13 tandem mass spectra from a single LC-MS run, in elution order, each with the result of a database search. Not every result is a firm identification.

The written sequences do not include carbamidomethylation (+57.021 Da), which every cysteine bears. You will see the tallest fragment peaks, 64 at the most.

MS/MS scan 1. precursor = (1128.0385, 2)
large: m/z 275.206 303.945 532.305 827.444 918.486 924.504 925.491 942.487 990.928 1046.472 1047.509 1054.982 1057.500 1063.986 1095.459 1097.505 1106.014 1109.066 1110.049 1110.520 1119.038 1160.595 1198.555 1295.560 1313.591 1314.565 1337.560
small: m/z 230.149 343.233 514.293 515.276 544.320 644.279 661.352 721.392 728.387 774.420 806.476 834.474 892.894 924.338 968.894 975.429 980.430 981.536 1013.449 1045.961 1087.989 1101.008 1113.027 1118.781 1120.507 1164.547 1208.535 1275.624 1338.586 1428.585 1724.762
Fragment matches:
m/z 1119.038: prec-H2O^2
m/z 1054.982: b18^2
m/z 942.487: b8
m/z 918.486: y8
m/z 1313.591: y11
m/z 1095.459: b9
m/z 1160.595: y10
m/z 1046.472: b18-NH3^2
m/z 275.206: y2
m/z 532.305: y4
m/z 990.928: b17^2
m/z 1295.560: y11-H2O
m/z 661.352: y5
m/z 230.149: b2
m/z 515.276: y4-NH3
m/z 728.387: b6
m/z 1013.449: y17^2
m/z 1045.961: b18-H2O^2
m/z 1208.535: b10
m/z 343.233: b3
m/z 774.420: y6
m/z 514.293: y4-H2O
Best match: TKLEQQVDDLEGSLEQEKK with a calcium ion in place of two protons (+37.947 Da); the site is not settled - 90%
Precursor neutral mass: 2254.062 Da

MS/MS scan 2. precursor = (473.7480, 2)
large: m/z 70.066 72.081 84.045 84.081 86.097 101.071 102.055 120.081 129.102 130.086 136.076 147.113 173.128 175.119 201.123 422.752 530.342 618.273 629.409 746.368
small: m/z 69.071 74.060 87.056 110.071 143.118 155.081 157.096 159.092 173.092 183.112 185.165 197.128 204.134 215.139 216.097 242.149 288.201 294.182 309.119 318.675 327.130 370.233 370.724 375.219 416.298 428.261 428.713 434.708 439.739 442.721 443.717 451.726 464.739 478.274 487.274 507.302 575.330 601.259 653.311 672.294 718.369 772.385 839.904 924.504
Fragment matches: no assignments
Best match: no peptide assigned
Precursor neutral mass: 945.481 Da

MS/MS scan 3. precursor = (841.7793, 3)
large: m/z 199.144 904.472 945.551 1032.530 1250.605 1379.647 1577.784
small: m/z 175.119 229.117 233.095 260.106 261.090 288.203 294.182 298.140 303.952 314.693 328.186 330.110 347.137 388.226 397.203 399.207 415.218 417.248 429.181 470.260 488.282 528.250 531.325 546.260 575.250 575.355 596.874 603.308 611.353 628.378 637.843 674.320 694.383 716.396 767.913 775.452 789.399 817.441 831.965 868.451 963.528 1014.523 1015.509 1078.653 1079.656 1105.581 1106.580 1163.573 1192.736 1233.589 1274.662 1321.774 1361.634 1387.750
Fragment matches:
m/z 175.119: y1
m/z 528.250: b5-H2O
m/z 546.260: b5
Best match: M[+15.9949]TPLSVYPPGETHVGLADTRLPR - 25%; else DLSAIKMPSLIIYDIMNELEGR isolated at M+2 - 10%
Another sequence also explains some of the peaks.
Precursor neutral mass: 2522.316 Da

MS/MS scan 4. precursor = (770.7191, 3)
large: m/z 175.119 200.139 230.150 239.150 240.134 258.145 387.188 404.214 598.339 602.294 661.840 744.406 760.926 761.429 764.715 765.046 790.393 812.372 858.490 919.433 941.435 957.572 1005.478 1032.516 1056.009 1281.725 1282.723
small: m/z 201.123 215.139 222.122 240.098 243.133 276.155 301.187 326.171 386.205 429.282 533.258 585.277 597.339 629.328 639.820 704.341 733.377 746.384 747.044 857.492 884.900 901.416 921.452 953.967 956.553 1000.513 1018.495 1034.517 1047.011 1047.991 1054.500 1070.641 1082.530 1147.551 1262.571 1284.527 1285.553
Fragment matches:
m/z 1056.009: y18^2
m/z 790.393: y7
m/z 200.139: b2
m/z 941.435: y16^2
m/z 919.433: y8
m/z 765.046: prec-NH3^3
m/z 1032.516: y9
m/z 1005.478: y17^2
m/z 258.145: y2-H2O
m/z 764.715: prec-H2O^3
m/z 387.188: y3-NH3
m/z 230.150: int KT
m/z 404.214: y3
m/z 884.900: y15^2
m/z 1047.011: y18-H2O^2
m/z 901.416: y8-H2O
m/z 639.820: b11^2
m/z 533.258: y4
m/z 276.155: y2
m/z 301.187: b3
m/z 201.123: int SL
m/z 953.967: b17^2
m/z 733.377: y6
m/z 704.341: y18^3
m/z 747.044: y19^3
m/z 215.139: int LE-CO
m/z 1082.530: b19^2
m/z 429.282: b4
m/z 386.205: y3-H2O
m/z 585.277: y10^2
m/z 243.133: int LE
Best match: AKTKLEQQVDDLEGSLEQEK + a sodium ion in place of a proton (+21.982 Da) (site open) - 90%
Precursor neutral mass: 2309.135 Da

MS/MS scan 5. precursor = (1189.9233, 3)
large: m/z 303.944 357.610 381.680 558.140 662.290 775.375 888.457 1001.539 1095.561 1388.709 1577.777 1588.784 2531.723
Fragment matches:
m/z 662.290: y5
m/z 775.375: y6
m/z 888.457: y7
m/z 1095.561: b10
m/z 1388.709: y12
m/z 1001.539: y8
m/z 1588.784: y14
Best match: KAMKDGVHDIPEDAQLETAENSSVIIIPECTR isolated at M+1 - 60%
Precursor neutral mass: 3566.748 Da (M+1 peak)

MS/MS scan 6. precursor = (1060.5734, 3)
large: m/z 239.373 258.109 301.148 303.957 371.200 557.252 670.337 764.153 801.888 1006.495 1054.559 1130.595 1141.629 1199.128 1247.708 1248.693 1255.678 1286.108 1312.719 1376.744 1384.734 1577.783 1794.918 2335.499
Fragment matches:
m/z 1141.629: y20^2
m/z 1376.744: y24^2
m/z 1247.708: y11
m/z 1054.559: prec-H2O^3
m/z 1384.734: y12
m/z 670.337: b6
m/z 1199.128: y21^2
m/z 1255.678: y22^2
m/z 557.252: b5
Best match: VAEQELLDASERVQ[+0.9840]LLHTQNTSLINTKK - 45%; else VAEQELLDASERVQLLHTQN[+0.9840]TSLINTKK - 15%; else VAEQELLDASERVQLLHTQNTSLIN[+0.9840]TKK - 15%; else VAEQELLDASERVQLLHTQ[+0.9840]NTSLINTKK - 5%
Too few site-determining ions to place the modification firmly.
Precursor neutral mass: 3178.698 Da

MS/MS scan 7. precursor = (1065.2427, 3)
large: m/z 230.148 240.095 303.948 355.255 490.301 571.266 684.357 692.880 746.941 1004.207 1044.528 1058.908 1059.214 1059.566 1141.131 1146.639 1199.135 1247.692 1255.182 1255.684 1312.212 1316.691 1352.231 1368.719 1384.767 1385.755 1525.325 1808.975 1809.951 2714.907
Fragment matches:
m/z 1247.692: y11
m/z 1255.684: y22^2 13C
m/z 571.266: b5
m/z 1058.908: prec-H2O^3
m/z 1141.131: y20^2
m/z 1808.975: b16
m/z 684.357: b6
m/z 1384.767: y12
m/z 1352.231: b24^2
m/z 1146.639: y10
m/z 1255.182: y22^2
m/z 490.301: y4
m/z 692.880: y12^2
m/z 230.148: int TK
Best match: IAEQELLDASERVQLLHTQNTSLINTKK isolated at M+1 - 30%; else IAEQELLDASERVQ[+0.9840]LLHTQNTSLINTKK - 20%; else IAEQELLDASER[+0.9840]VQLLHTQNTSLINTKK - 5%
Precursor neutral mass: 3192.706 Da (M+1 peak)

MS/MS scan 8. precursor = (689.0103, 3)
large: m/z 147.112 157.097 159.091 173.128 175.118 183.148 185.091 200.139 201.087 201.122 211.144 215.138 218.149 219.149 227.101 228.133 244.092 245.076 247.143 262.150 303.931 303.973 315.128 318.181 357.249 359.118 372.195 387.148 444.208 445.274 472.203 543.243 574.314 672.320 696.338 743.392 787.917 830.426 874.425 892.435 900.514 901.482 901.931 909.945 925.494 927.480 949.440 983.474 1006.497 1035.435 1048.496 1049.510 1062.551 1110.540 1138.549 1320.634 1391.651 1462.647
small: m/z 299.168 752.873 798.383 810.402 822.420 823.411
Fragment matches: no assignments
Best match: none found
Precursor neutral mass: 2064.009 Da

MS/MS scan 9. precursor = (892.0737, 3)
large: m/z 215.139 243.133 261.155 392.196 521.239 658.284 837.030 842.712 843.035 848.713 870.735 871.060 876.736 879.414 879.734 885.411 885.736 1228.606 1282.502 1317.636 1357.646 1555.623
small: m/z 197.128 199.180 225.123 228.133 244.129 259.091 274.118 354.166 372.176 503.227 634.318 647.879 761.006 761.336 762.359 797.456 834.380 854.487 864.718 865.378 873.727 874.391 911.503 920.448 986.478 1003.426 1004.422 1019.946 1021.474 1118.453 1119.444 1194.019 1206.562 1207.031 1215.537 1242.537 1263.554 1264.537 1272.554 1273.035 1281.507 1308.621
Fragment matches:
m/z 215.139: a2
m/z 261.155: y2
m/z 1357.646: b11
m/z 870.735: prec-CH4SO^3
m/z 1228.606: b10
m/z 243.133: b2
m/z 354.166: b3-H2O
m/z 225.123: b2-H2O
m/z 372.176: b3
m/z 986.478: b8
m/z 244.129: y2-NH3
Best match: ELEEISERLEEAGGATSAQIEM[+15.9949]NK plus an aluminium ion in place of three protons (+23.958 Da), site not determined - 40%
Precursor neutral mass: 2673.199 Da

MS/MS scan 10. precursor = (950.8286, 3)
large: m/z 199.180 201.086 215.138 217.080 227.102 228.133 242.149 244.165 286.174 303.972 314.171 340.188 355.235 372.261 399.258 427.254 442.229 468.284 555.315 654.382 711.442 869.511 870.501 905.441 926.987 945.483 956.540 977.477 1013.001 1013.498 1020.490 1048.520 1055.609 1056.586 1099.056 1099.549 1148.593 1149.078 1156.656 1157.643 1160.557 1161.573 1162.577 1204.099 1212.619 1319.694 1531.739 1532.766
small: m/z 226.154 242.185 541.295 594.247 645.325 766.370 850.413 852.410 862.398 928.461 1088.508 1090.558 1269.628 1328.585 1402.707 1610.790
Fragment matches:
m/z 314.171: b3
m/z 956.540: y9
m/z 201.086: b2
m/z 1099.549: b11-H2O
m/z 244.165: y2
m/z 1099.056: y21^2
m/z 1148.593: y22^2
m/z 1212.619: y23^2
m/z 869.511: y8
m/z 711.442: y6
m/z 1055.609: y10
m/z 1156.656: y11
m/z 1020.490: b10
m/z 242.149: int IQ
m/z 427.254: b4
m/z 1531.739: b15
m/z 1013.498: y19^2 13C
m/z 1048.520: y20^2
m/z 1204.099: y23-NH3^2
m/z 399.258: a4
m/z 227.102: int PE
m/z 1013.001: y19^2
m/z 468.284: int PELK
m/z 372.261: y3
m/z 355.235: y3-NH3
m/z 215.138: int TL
m/z 228.133: int QV
m/z 286.174: a3
m/z 654.382: b6
m/z 555.315: b5
m/z 340.188: int PEL
m/z 242.185: int LK
m/z 1090.558: y21-NH3^2
m/z 1402.707: b14
m/z 226.154: y2-H2O
Best match: AELIQVTAGDPATLEYTVSGTPELKPK with a sodium ion in place of a proton (+21.982 Da) (unlocalised) - 90%
Organism: Mus musculus
Precursor neutral mass: 2849.464 Da

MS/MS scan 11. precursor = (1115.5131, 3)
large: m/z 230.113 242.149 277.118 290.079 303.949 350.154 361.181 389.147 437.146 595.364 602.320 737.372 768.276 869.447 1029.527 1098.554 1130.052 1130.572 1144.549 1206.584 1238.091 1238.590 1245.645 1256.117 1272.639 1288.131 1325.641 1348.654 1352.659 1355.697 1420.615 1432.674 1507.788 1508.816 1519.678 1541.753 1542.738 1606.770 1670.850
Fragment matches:
m/z 1238.590: y21^2 13C
m/z 1130.052: y19^2
m/z 1029.527: y9
m/z 1238.091: y21^2
m/z 1144.549: y10
m/z 361.181: y3
m/z 389.147: int CEV
m/z 1272.639: y11
m/z 768.276: b6
m/z 350.154: b3
m/z 437.146: int FEC
m/z 602.320: y5
Best match: AMFECEVSEPDITVQWM[+15.9949]KDGQELQIADR isolated at M+3 - 75%; else AMFECEVSEPDITVQW[+15.9949]MKDGQELQIADR isolated at M+3 - 10%; else AMFECEVSEP[+15.9949]DITVQWMKDGQELQIADR isolated at M+3 - 5%
Too few site-determining ions to place the modification firmly.
Organism: Mus musculus
Precursor neutral mass: 3343.517 Da (M+3 peak)

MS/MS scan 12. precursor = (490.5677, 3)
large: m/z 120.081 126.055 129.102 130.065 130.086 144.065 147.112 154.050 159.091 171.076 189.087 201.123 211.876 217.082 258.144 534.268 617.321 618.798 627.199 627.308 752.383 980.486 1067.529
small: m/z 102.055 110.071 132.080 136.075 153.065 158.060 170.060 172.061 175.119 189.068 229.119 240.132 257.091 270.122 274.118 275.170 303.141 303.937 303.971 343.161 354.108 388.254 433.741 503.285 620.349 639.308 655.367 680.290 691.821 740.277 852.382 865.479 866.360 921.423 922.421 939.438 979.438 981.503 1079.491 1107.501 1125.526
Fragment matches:
m/z 189.087: a2
m/z 159.091: Imm-W
m/z 627.308: y10^2
m/z 217.082: b2
m/z 1067.529: y9
m/z 129.102: y1-H2O
m/z 147.112: y1
m/z 980.486: y8
m/z 534.268: y9^2
m/z 618.798: y10-NH3^2
m/z 130.086: y1-NH3
m/z 258.144: y2-NH3
m/z 201.123: int DL-CO
m/z 752.383: y6
m/z 388.254: y3
m/z 865.479: y7
m/z 639.308: y5
m/z 102.055: Imm-E
m/z 275.170: y2
m/z 274.118: int WS
m/z 229.119: int DL
m/z 691.821: y11^2
Best match: SEWSDLLNDLQK plus a sodium ion in place of a proton (+21.982 Da), site not determined - 90%
Organism: Mus musculus
Precursor neutral mass: 1468.681 Da

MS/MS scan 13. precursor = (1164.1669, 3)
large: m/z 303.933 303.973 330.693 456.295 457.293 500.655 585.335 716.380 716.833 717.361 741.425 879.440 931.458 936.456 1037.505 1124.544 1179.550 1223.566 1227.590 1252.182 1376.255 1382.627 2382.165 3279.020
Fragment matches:
m/z 456.295: y4
m/z 936.456: y8
m/z 1124.544: y10
m/z 716.380: y6
m/z 585.335: y5
m/z 1037.505: y9
m/z 1382.627: y12
m/z 879.440: y7
Best match: AGEEVEGDEDENM[+15.9949]VYYFLEESTGYMEPALR isolated at M+2 - 85%
Mods: oxidation on M13
Matched intensity: 48%
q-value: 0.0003
Organism: Mus musculus
Precursor neutral mass: 3489.479 Da (M+2 peak)
Order taken from the database: A1-L18, P27-R30

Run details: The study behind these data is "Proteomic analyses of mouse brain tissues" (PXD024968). Origin (species): Mus musculus. Digestion: trypsin. Mass spectrometer Q Exactive HF, fragmentation HCD.